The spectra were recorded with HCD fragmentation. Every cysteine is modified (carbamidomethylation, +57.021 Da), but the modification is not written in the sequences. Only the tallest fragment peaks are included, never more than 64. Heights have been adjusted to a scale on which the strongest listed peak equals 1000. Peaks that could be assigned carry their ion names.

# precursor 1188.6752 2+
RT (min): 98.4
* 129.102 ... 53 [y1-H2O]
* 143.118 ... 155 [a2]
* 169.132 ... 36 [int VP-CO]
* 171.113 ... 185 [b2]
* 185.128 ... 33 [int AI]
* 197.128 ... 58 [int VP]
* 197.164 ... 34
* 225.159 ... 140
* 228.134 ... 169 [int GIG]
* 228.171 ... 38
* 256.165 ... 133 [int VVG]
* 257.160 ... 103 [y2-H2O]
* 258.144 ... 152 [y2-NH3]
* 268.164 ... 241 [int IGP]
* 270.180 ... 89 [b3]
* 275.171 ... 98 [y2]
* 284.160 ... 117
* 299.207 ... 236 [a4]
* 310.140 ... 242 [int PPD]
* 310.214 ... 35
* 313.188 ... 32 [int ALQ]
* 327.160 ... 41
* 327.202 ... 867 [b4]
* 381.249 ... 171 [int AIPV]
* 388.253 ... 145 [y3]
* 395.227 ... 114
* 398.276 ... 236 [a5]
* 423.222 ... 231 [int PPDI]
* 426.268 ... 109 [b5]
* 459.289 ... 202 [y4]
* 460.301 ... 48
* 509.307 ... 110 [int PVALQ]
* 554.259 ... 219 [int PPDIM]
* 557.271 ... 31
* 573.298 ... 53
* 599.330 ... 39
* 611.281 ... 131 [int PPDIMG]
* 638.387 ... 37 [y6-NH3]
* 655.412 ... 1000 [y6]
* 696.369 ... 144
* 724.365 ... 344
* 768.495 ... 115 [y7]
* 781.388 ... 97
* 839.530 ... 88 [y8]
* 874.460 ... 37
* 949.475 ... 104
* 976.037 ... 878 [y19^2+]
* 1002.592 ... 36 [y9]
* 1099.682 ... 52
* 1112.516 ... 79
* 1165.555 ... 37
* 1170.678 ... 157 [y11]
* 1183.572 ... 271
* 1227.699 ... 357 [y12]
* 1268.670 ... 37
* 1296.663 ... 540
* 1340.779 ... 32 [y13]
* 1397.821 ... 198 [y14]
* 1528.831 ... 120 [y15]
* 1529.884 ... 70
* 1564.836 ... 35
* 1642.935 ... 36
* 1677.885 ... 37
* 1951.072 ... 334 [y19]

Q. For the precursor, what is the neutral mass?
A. 2375.336 Da, which is the difference m/z − 1.00728 multiplied by 2.

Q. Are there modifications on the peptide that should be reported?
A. No modifications to list.

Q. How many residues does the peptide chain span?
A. It contains 24 residues.

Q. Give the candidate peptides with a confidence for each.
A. AVVGVPPDIMGIGPAYAIPVALQK (0.99)

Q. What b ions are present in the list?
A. b2, b3, b4 and b5.

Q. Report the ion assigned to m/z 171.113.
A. That peak, m/z 171.113, is b2: the first 2 residues (AV), charge 1+.